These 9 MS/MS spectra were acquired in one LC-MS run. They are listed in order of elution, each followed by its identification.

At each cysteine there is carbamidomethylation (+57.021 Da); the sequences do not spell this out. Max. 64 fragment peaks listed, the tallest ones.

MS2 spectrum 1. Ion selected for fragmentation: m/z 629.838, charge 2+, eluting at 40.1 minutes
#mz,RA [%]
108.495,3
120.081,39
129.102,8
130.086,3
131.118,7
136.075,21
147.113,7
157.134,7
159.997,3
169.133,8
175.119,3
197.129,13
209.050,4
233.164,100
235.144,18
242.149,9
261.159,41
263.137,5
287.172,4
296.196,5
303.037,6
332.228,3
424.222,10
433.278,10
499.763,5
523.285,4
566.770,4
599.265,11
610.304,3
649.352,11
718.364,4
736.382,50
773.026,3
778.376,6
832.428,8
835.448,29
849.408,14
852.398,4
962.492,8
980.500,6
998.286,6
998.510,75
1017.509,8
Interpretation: FIYVSSETGKK, 0.99
Share of listed intensity explained: 76%
Cleavages seen: 7 of 10
Source protein: Putative NAD(P)H nitroreductase (BATR1942_01805, A0ABN3Z857)
Residues whose order the peaks leave open: F1-I2, S6-E7, G9-K10
Ion assignments:
120.081	imm. F
129.102	y1-H2O
130.086	y1-NH3
136.075	imm. Y
147.113	y1
233.164	a2
235.144	internal YV-CO
261.159	b2
263.137	internal YV
287.172	internal TGK
332.228	y3
424.222	b3
433.278	y4
499.763	y9(2+)
523.285	b4
649.352	y6
718.364	y7-H2O
736.382	y7
835.448	y8
980.500	y9-H2O
998.510	y9

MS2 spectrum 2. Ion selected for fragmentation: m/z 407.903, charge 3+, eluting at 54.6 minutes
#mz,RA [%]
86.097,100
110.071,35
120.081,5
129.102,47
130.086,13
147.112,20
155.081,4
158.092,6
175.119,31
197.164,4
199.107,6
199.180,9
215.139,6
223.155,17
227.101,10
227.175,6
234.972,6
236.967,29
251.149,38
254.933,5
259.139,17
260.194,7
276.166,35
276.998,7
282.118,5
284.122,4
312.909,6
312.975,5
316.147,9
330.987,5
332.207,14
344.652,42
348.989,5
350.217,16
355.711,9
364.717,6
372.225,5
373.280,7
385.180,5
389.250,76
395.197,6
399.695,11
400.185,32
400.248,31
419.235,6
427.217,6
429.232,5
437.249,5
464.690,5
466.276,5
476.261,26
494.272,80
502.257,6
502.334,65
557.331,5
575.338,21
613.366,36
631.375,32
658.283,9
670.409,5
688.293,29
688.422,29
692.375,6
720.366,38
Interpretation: HLVSGPEIITR, 0.99
Share of listed intensity explained: 64%
Cleavages seen: 9 of 10
Source protein: Ribonuclease J (rnj, A0ABN3ZBL5)
Residues whose order the peaks leave open: H1-L2
Ion assignments:
86.097	imm. L/I
110.071	imm. H
155.081	internal GP
158.092	y1-NH3
175.119	y1
199.107	internal PE-CO
199.180	internal II-CO
215.139	internal IT
223.155	a2
227.101	internal PE
227.175	internal II
251.149	b2
259.139	y2-NH3
276.166	y2
284.122	internal GPE
332.207	b3-H2O
350.217	b3
355.711	y6-H2O(2+)
364.717	y6(2+)
372.225	y3-NH3
389.250	y3
419.235	b4-H2O
437.249	b4
466.276	a5
476.261	b5-H2O
494.272	b5
502.334	y4
613.366	y5-H2O
631.375	y5
692.375	a7
720.366	b7
Likely co-fragmented peptide: KLSDLLK, 2+, precursor 408.76. Ions: y1 147.112, y2 260.194, y3 373.280, b5 557.331, y5 575.338, b6 670.409, y6 688.422

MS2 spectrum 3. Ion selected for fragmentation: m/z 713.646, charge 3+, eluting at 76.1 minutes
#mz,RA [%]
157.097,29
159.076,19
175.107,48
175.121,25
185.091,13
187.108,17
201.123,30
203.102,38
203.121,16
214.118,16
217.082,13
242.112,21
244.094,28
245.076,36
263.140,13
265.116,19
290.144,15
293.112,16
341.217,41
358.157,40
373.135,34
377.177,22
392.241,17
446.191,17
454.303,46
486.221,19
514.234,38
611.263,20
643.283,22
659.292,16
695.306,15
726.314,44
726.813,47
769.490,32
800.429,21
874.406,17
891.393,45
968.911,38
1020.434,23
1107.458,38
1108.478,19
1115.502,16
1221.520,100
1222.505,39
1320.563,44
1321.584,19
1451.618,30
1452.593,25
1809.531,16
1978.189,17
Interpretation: TTGADEIMVNSETFEHSDR, 0.99
Share of listed intensity explained: 63%
Cleavages seen: 13 of 18
Source protein: Alkanal monooxygenase (BATR1942_14975, A0ABN3ZI04)
Residues whose order the peaks leave open: G3-D5, E6-I7, T13-F14
Ion assignments:
159.076	internal TG
175.107	a2
175.121	y1
185.091	b2-H2O
203.102	b2
214.118	internal VN
217.082	internal SE
242.112	b3-H2O
244.094	internal GAD
245.076	internal DE
290.144	y2
358.157	internal DEI
373.135	internal GADE
377.177	y3
446.191	b5
514.234	y4
611.263	y10(2+)
643.283	y5
726.314	y12(2+)
726.813	y12(2+) isotope
891.393	y7
968.911	y17(2+)
1020.434	y8
1107.458	y9
1221.520	y10
1320.563	y11
1451.618	y12

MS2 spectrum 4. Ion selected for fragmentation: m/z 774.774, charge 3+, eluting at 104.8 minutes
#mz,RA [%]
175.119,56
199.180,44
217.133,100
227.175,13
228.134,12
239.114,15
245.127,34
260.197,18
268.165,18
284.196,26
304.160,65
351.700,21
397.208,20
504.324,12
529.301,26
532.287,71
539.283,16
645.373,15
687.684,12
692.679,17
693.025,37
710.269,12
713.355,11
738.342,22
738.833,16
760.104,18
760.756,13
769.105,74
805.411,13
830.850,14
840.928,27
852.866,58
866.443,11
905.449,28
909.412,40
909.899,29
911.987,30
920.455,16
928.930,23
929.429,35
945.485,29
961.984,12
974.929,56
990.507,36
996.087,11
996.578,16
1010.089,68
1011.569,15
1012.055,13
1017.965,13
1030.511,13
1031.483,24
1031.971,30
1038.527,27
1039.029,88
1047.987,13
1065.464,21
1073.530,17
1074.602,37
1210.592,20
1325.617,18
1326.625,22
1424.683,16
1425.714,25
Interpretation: GILAKPLREGTEIIERLEER, 0.90
Share of listed intensity explained: 23%
Cleavages seen: 5 of 19
Source protein: DNA-directed RNA polymerase subunit beta' (rpoC, A0ABM5M3F4)
Residues whose order the peaks leave open: G1-L3, A4-E12, I13-E15, R16-E18
Ion assignments:
175.119	y1
284.196	b3
304.160	y2
351.700	y5(2+)
529.301	y8(2+)
769.105	precursor-NH3(3+)
911.987	y15-NH3(2+)
1010.089	b18(2+)
1074.602	b19(2+)

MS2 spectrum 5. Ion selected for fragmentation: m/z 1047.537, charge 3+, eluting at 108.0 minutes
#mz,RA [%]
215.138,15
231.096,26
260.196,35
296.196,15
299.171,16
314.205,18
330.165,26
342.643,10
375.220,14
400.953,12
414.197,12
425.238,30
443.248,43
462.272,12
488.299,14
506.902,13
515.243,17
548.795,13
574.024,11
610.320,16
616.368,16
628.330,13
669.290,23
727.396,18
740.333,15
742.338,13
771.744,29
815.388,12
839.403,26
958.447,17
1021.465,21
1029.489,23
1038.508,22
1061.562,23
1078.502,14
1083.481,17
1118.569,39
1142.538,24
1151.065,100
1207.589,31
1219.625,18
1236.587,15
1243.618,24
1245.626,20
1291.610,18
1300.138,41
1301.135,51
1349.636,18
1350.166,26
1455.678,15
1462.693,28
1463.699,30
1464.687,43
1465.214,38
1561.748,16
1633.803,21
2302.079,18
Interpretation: VITEVNALPFSAEHAVNETGPGQYQLDLK, 0.90
Share of listed intensity explained: 51%
Cleavages seen: 13 of 28
Source protein: Purine nucleoside phosphorylase (BATR1942_05480, A0ABN3Z8Z6)
Residues whose order the peaks leave open: V1-T3, N6-A7, P9-V16, N17-E18, P21-Y24, L28-K29
Ion assignments:
215.138	internal IT
231.096	internal TE
260.196	y2
296.196	b3-H2O
299.171	internal NAL
314.205	b3
330.165	internal TEV
375.220	y3
414.197	internal EVNA
425.238	b4-H2O
443.248	b4
488.299	y4
610.320	y11(2+)
616.368	y5
727.396	b7
1061.562	y9
1118.569	y10
1142.538	y21-NH3(2+)
1151.065	y21(2+)
1207.589	y22(2+)
1219.625	y11
1291.610	y24-NH3(2+)
1300.138	y24(2+)
1462.693	y13
1463.699	y13 isotope

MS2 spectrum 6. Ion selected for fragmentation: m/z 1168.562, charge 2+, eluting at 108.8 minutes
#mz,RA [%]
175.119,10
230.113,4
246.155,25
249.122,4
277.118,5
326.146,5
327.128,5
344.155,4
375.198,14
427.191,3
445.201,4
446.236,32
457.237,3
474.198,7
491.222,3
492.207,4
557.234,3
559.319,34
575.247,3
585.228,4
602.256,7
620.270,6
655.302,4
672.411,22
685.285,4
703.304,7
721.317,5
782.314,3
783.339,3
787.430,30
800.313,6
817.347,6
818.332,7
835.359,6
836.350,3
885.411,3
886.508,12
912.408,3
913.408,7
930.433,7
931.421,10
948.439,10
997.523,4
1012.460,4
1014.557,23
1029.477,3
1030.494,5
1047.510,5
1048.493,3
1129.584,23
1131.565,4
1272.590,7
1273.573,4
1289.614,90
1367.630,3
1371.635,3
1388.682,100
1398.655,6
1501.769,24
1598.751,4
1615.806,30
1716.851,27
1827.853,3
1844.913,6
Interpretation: FEGGTQTNIVCDQVDILAEAR, 0.99
Share of listed intensity explained: 87%
Cleavages seen: 17 of 20
Source protein: Deacylase (BATR1942_10265, A0ABM5LYL4)
Residues whose order the peaks leave open: F1-E2, G3-T5
Ion assignments:
175.119	y1
230.113	internal TQ
246.155	y2
249.122	a2
277.118	b2
326.146	internal QTN-H2O
344.155	internal QTN
375.198	y3
445.201	internal TQTN
446.236	y4
457.237	internal QTNI
474.198	b5-H2O
492.207	b5
559.319	y5
602.256	b6-H2O
620.270	b6
672.411	y6
703.304	b7-H2O
721.317	b7
787.430	y7
817.347	b8-H2O
818.332	b8-NH3
835.359	b8
886.508	y8
930.433	b9-H2O
931.421	b9-NH3
948.439	b9
997.523	y9-NH3
1014.557	y9
1030.494	y19(2+)
1047.510	b10
1129.584	y10
1272.590	y11-NH3
1289.614	y11
1388.682	y12
1501.769	y13
1615.806	y14
1716.851	y15
1844.913	y16

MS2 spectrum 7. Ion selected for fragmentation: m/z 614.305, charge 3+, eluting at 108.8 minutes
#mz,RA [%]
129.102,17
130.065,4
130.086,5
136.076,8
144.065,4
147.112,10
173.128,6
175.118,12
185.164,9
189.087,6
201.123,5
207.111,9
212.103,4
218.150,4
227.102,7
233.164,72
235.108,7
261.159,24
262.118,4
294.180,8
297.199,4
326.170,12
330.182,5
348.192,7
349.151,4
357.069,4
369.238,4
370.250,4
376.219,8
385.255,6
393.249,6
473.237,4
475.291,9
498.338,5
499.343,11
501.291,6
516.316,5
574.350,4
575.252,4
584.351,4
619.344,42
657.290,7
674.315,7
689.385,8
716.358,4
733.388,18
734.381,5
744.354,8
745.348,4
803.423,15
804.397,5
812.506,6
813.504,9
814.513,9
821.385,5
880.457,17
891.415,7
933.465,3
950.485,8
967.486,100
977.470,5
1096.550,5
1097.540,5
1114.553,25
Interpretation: DTGKVDQFFNDVVSAAK, 0.99
Share of listed intensity explained: 19%
Cleavages seen: 9 of 16
Source protein: Teichoic acid biosynthesis protein F (BATR1942_15750, A0ABN3ZDI9)
Residues whose order the peaks leave open: D1-Q7, S14-A15
Ion assignments:
129.102	y1-H2O
130.086	y1-NH3
147.112	y1
189.087	a2
201.123	y2-NH3
218.150	y2
376.219	y4
475.291	y5
574.350	y6
689.385	y7
716.358	a7
744.354	b7
803.423	y8
804.397	y15-NH3(2+)
891.415	b8
933.465	y9-NH3
950.485	y9

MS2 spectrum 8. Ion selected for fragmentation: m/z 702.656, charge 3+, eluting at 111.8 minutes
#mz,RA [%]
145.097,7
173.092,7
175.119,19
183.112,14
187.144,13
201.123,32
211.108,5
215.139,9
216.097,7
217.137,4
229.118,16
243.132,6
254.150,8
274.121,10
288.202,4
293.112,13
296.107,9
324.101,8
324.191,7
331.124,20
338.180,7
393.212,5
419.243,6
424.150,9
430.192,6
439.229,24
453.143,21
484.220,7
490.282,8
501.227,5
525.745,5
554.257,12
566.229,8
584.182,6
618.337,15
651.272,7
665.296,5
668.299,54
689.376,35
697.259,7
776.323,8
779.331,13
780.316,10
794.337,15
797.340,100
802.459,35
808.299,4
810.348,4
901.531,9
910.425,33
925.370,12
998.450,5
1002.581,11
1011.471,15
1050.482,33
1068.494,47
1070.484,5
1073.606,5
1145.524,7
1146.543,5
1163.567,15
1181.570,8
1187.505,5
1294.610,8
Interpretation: EVLCYEMLGTIENDTYR, 0.99
Share of listed intensity explained: 71%
Cleavages seen: 13 of 16
Source protein: Spore membrane component (BATR1942_09340, A0ABM5LYI6)
Residues whose order the peaks leave open: E1-V2, L3-Y5
Ion assignments:
175.119	y1
187.144	internal TI-CO
201.123	a2
211.108	b2-H2O
215.139	internal TI
229.118	b2
243.132	internal IE
274.121	internal LC
293.112	internal YE
296.107	internal CY-CO
324.101	internal CY
324.191	b3-H2O
338.180	y2
424.150	internal YEM
439.229	y3
453.143	internal CYE
484.220	b4-H2O
525.745	y9-H2O(2+)
554.257	y4
566.229	internal LCYE
584.182	internal CYEM
651.272	y5-NH3
665.296	b5
668.299	y5
776.323	b6-H2O
779.331	y6-H2O
780.316	y6-NH3
794.337	b6
797.340	y6
910.425	y7
925.370	b7
1011.471	y8
1050.482	y9-H2O
1068.494	y9
1163.567	y10-H2O
1181.570	y10
1294.610	y11-H2O
Likely co-fragmented peptide: TNDVAGDGTTTATVLAQAMIR, 3+, precursor 702.69. Ions: b2 216.097, y2 288.202, b3 331.124, y3 419.243, b4 430.192, y4 490.282, b5 501.227, y5 618.337, y6 689.376, y7 802.459, y8 901.531, y9 1002.581, y10 1073.606

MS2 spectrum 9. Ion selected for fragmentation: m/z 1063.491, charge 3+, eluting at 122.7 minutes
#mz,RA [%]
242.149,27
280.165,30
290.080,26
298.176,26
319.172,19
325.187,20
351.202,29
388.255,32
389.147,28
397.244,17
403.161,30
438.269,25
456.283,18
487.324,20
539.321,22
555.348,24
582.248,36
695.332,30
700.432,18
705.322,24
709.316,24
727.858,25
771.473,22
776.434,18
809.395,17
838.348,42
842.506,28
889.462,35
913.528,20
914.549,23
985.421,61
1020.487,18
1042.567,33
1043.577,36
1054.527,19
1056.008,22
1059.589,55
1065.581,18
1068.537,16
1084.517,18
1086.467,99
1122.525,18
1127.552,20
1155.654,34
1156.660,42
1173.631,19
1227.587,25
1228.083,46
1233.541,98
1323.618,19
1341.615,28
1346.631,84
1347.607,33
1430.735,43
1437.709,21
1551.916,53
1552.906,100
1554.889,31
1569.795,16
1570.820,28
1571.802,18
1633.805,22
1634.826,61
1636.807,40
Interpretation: QITIVDDQGNEQLCEVLFTFENDEFGK, 0.90
Share of listed intensity explained: 34%
Cleavages seen: 12 of 26
Source protein: UPF0473 protein BATR1942_11405 (BATR1942_11405, A0ABN3ZG01)
Residues whose order the peaks leave open: Q1-I2, T3-I4, D6-N10, E11-Q12, L13-V16, N22-E24, F25-K27
Ion assignments:
242.149	b2
325.187	b3-H2O
351.202	y3
389.147	internal CEV
403.161	internal LCE
438.269	b4-H2O
456.283	b4
555.348	b5
709.316	y6
838.348	y7
985.421	y8
1084.517	b10
1086.467	y9
1233.541	y10
1323.618	b12-H2O
1341.615	b12
1346.631	y11
1437.709	b13-NH3

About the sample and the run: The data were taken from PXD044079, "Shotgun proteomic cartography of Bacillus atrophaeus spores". Derived from Bacillus atrophaeus ATCC 9372. Shotgun proteomics was used to catalogue the proteome of Bacillus atrophaeus spores, a biological indicator used to test decontamination procedures. Four spore protein samples were analysed. Recorded for this sample: strain: ATCC 9372; material: spores; extract: SDS-PAGE single band, trypsin digest. The protease used was trypsin. Spectrometer: Q Exactive HF.